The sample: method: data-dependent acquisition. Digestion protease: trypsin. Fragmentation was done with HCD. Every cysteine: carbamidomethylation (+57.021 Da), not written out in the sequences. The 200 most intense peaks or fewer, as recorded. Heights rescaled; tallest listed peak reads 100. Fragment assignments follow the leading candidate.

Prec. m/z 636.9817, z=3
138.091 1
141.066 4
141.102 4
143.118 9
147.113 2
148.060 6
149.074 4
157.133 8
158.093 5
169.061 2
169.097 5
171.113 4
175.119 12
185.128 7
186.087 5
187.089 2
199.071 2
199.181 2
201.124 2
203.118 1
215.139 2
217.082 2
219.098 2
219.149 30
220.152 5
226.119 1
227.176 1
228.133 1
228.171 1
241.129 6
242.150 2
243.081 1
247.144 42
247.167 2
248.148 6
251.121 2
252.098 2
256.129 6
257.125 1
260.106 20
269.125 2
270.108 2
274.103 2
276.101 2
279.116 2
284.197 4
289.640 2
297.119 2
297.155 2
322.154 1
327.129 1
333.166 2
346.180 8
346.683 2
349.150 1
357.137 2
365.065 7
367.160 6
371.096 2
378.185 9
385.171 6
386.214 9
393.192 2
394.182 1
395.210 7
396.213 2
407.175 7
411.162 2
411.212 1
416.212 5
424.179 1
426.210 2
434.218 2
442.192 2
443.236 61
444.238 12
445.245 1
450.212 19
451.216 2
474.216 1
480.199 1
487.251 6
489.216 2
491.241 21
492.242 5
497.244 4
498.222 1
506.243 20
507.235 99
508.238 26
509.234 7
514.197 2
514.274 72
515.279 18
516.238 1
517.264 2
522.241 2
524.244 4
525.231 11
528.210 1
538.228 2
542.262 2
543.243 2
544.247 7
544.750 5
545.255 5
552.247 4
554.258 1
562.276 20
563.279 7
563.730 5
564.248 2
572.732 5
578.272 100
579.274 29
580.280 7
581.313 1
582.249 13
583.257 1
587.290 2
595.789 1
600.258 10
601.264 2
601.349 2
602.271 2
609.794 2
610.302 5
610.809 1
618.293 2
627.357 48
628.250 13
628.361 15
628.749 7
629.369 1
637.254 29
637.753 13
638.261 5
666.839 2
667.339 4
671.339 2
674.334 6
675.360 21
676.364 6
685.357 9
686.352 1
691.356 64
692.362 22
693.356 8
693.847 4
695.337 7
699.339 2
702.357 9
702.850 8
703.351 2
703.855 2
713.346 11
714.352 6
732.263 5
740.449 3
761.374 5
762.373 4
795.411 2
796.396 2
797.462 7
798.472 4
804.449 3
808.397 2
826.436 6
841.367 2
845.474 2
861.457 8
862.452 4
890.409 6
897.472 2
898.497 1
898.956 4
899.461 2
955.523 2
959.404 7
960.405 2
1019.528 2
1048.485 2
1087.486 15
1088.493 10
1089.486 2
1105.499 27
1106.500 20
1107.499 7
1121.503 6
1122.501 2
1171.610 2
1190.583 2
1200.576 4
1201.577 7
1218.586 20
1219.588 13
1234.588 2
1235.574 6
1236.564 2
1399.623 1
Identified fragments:
  175.119 y1 +R
  322.154 y2 +M(+15.99)
  393.192 y3 +A
  450.212 y4 +G
  507.235 y5 +G
  578.272 y6 +A
  289.640 y6^2
  691.356 y7 +I
  346.180 y7^2
  861.457 y9 +GI
  1019.528 y11 +GT
  702.357 y15^2
  247.144 b2 +VF
  378.185 b3 +M
  506.243 b4 +Q
  674.334 b6 +PA
  890.409 b8 +SE
  1048.485 b10 +GT
  1105.499 b11 +G
  1218.586 b12 +I
  158.093 y1-NH3
  386.214 y4-CH4SO
  443.236 y5-CH4SO
  514.274 y6-CH4SO
  627.357 y7-CH4SO
  797.462 y9-CH4SO
  1171.610 y13-CH4SO
  609.794 y13-NH3^2
  489.216 b4-NH3
  1087.486 b11-H2O
  1200.576 b12-H2O
  219.149 a2
  1190.583 a12
  141.102 internal-PA-CO
  143.118 internal-GI-CO
  157.133 internal-IA-CO
  169.097 internal-PA
  171.113 internal-GI
  185.128 internal-IA
  186.087 internal-AGG
  199.071 internal-SE-H2O
  199.181 internal-II-CO
  217.082 internal-SE
  226.119 internal-QP
  227.176 internal-II
  242.150 internal-IAG
  251.121 internal-FM-CO
  256.129 internal-PAS
  257.125 internal-AGGA
  260.106 internal-MQ
  274.103 internal-SEG
  276.101 internal-GAM(+15.99)
  279.116 internal-FM
  284.197 internal-GII
  297.155 internal-QPA
  385.171 internal-PASE
  407.175 internal-FMQ
  442.192 internal-PASEG
  543.243 internal-PASEGT
  187.089 internal-AGG iso1
  220.152 a2 iso1
  248.148 b2 iso1
  346.683 y7^2 iso1
  444.238 y5-CH4SO iso1
  445.245 y5-CH4SO iso2
  451.216 y4 iso1
  508.238 y5 iso1
  515.279 y6-CH4SO iso1
  579.274 y6 iso1
  580.280 y6 iso2
  628.361 y7-CH4SO iso1
  629.369 y7-CH4SO iso2
  692.362 y7 iso1
  798.472 y9-CH4SO iso1
  1088.493 b11-H2O iso1
  1106.500 b11 iso1
  1107.499 b11 iso2
  1219.588 b12 iso1
Suggested sequence: VFMQPASEGTGIIAGGAM(+15.99)R (prob. 0.99)
Chemical formula: C81H133N23O26S2
Mass error: -0.0 ppm
Intensity explained: 67%
Backbone bonds with an ion: 14 of 18
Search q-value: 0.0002